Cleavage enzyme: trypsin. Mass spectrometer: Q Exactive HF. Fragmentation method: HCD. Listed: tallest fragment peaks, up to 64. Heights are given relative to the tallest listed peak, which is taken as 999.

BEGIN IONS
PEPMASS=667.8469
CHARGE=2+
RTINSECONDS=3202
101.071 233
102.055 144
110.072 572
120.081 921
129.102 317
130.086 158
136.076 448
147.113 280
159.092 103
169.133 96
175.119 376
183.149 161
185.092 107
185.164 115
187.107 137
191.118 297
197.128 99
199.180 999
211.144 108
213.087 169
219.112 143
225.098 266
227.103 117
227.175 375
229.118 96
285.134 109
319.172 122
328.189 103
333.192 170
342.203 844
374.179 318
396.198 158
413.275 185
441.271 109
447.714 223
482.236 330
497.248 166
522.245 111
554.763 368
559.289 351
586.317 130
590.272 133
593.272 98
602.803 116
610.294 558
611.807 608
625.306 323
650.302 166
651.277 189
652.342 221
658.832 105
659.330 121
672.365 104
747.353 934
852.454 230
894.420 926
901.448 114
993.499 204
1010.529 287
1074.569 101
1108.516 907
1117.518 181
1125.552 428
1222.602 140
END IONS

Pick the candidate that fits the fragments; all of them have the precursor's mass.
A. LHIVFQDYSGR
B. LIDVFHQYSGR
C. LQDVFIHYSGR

Candidate B.

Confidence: confident
Fragment annotation:
m/z 175.119: y1
m/z 319.172: y3
m/z 482.236: y4
m/z 610.294: y5
m/z 747.353: y6
m/z 374.179: y6(2+)
m/z 894.420: y7
m/z 447.714: y7(2+)
m/z 993.499: y8
m/z 497.248: y8(2+)
m/z 1108.516: y9
m/z 554.763: y9(2+)
m/z 227.175: b2
m/z 342.203: b3
m/z 441.271: b4
m/z 593.272: y5-NH3
m/z 199.180: a2
m/z 413.275: a4
m/z 659.330: p-NH3(2+)
m/z 229.118: ID internal
m/z 285.134: FH internal
m/z 328.189: IDV internal
m/z 101.071: imm Q
m/z 110.072: imm H
m/z 120.081: imm F
m/z 136.076: imm Y